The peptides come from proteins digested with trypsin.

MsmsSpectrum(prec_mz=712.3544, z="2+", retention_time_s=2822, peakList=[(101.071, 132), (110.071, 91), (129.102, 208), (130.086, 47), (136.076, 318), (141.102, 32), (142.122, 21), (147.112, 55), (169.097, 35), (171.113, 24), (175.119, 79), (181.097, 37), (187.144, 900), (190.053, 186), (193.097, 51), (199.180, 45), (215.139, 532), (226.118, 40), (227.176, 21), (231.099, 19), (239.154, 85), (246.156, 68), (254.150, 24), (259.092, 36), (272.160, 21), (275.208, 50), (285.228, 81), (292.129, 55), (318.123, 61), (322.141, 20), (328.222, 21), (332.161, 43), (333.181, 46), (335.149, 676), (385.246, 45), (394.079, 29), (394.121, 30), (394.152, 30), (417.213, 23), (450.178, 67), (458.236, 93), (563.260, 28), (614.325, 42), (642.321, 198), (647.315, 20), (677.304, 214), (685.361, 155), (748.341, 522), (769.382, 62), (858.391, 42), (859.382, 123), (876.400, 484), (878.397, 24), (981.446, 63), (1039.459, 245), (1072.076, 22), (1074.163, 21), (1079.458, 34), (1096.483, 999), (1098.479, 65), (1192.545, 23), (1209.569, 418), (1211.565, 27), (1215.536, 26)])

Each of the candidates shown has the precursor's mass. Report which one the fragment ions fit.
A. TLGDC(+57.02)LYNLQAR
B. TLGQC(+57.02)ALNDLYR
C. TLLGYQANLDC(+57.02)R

C
Matching the b and y ions to the spectrum gives 5 for A, 4 for B and 13 for C.

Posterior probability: 0.99
Fragment ions:
101.07  imm. Q
136.08  imm. Y
171.11  int(LG)
175.12  y1
187.14  a2
199.18  int(LL-CO)
215.14  b2
227.18  int(LL)
292.13  int(YQ)
318.12  y2-NH3
328.22  b3
335.15  y2
385.25  b4
450.18  y3
563.26  y4
677.30  y5
748.34  y6
858.39  y7-H2O
876.40  y7
1039.46  y8
1079.46  y9-NH3
1096.48  y9
1192.55  y10-NH3
1209.57  y10